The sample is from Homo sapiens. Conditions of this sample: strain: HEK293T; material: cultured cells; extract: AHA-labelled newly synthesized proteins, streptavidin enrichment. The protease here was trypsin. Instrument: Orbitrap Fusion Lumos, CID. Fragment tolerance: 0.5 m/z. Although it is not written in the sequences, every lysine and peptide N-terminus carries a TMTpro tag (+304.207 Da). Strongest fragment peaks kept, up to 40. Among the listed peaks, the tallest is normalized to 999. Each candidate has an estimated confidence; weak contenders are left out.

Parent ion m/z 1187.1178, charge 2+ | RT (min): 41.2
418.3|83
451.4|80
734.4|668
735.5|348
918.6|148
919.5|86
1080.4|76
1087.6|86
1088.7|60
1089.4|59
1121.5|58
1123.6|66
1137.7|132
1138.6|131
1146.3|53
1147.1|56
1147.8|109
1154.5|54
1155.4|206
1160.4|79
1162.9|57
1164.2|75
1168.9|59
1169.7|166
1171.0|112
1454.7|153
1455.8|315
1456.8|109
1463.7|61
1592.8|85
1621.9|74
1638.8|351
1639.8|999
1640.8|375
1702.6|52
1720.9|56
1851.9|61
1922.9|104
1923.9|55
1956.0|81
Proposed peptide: ISNDPSPGYN[+0.9840]IEQMAK
Assignment confidence: toss-up
Runners-up: ISN[+0.9840]DPSPGYNIEQMAK (long shot)
What each peak is (top candidate): {"y1": 451.4, "y7": 1138.6, "y10": 1455.8, "y12": 1639.8, "y15": 1956.0, "b1": 418.3, "b4": 734.4, "b6": 918.6, "b11": 1463.7, "b12": 1592.8, "b13": 1720.9, "b15": 1922.9, "y7-NH3": 1121.5, "y12-H2O": 1621.9, "b4 isotope": 735.5, "b6 isotope": 919.5, "y10 isotope": 1456.8, "y12 isotope": 1640.8, "b15 isotope": 1923.9}